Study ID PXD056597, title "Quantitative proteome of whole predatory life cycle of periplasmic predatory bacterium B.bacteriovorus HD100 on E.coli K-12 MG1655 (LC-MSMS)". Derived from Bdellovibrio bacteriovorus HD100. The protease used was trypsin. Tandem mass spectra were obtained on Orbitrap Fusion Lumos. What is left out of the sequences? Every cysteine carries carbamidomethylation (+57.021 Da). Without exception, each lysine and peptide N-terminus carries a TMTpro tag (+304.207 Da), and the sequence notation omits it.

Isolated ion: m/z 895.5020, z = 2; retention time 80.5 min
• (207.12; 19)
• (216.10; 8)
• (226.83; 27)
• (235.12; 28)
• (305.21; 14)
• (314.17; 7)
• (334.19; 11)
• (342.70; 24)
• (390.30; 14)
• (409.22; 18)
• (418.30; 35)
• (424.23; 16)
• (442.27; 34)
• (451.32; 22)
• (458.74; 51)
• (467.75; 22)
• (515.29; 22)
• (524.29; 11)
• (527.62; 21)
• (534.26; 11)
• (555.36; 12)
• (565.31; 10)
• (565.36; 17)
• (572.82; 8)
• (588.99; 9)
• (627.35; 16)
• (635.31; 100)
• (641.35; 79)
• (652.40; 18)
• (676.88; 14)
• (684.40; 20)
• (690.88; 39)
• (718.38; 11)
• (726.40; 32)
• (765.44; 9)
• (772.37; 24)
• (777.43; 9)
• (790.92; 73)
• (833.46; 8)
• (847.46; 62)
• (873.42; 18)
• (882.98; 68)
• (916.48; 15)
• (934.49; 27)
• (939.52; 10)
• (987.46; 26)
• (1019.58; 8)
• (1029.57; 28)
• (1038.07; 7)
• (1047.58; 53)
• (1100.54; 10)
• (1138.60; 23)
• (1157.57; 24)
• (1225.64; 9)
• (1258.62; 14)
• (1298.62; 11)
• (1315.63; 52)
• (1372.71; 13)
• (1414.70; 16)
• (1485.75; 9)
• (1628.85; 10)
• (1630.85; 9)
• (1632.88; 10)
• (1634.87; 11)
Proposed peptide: IFSPFEQADK (confidence 0.90)
Chemical formula: C71[13C]14H130N14[15N]4O23; Precursor error: -0.7 ppm; Matched intensity: 12%; Measured neutral mass: 1788.989 Da; Order not shown by the fragments: P4-E6, Q7-D9
Peak identities:
• (207.12; 19) "unknown"
• (216.10; 8) "unknown"
• (226.83; 27) "unknown"
• (235.12; 28) "unknown"
• (305.21; 14) "whole tag"
• (314.17; 7) "unknown"
• (334.19; 11) "unknown"
• (342.70; 24) "unknown"
• (390.30; 14) "a1"
• (409.22; 18) "unknown"
• (418.30; 35) "b1"
• (424.23; 16) "unknown"
• (442.27; 34) "unknown"
• (451.32; 22) "y1"
• (458.74; 51) "unknown"
• (467.75; 22) "unknown"
• (515.29; 22) "unknown"
• (524.29; 11) "unknown"
• (527.62; 21) "unknown"
• (534.26; 11) "unknown"
• (555.36; 12) "unknown"
• (565.31; 10) "unknown"
• (565.36; 17) "b2"
• (572.82; 8) "unknown"
• (588.99; 9) "unknown"
• (627.35; 16) "unknown"
• (635.31; 100) "unknown"
• (641.35; 79) "unknown"
• (652.40; 18) "b3"
• (676.88; 14) "unknown"
• (684.40; 20) "unknown"
• (690.88; 39) "unknown"
• (718.38; 11) "unknown"
• (726.40; 32) "unknown"
• (765.44; 9) "y4"
• (772.37; 24) "unknown"
• (777.43; 9) "unknown"
• (790.92; 73) "unknown"
• (833.46; 8) "unknown"
• (847.46; 62) "unknown"
• (873.42; 18) "unknown"
• (882.98; 68) "unknown"
• (916.48; 15) "unknown"
• (934.49; 27) "unknown"
• (939.52; 10) "unknown"
• (987.46; 26) "unknown"
• (1019.58; 8) "unknown"
• (1029.57; 28) "unknown"
• (1038.07; 7) "unknown"
• (1047.58; 53) "unknown"
• (1100.54; 10) "unknown"
• (1138.60; 23) "y7"
• (1157.57; 24) "unknown"
• (1225.64; 9) "y8"
• (1258.62; 14) "unknown"
• (1298.62; 11) "unknown"
• (1315.63; 52) "unknown"
• (1372.71; 13) "y9"
• (1414.70; 16) "unknown"
• (1485.75; 9) "unknown"
• (1628.85; 10) "unknown"
• (1630.85; 9) "unknown"
• (1632.88; 10) "unknown"
• (1634.87; 11) "unknown"
Probably co-isolated: HIEYSLPHVAELALGGTAVGTGLNTHPEYAR/4 at m/z 895.22, with y3 409.22, b2 555.36, y5 635.31, b3 684.40, y6 772.37, b4 847.46, y7 873.42, b5 934.49, y8 987.46, b6 1047.58, y9 1100.54, y10 1157.57, y11 1258.62, y12 1315.63, y13 1414.70, y14 1485.75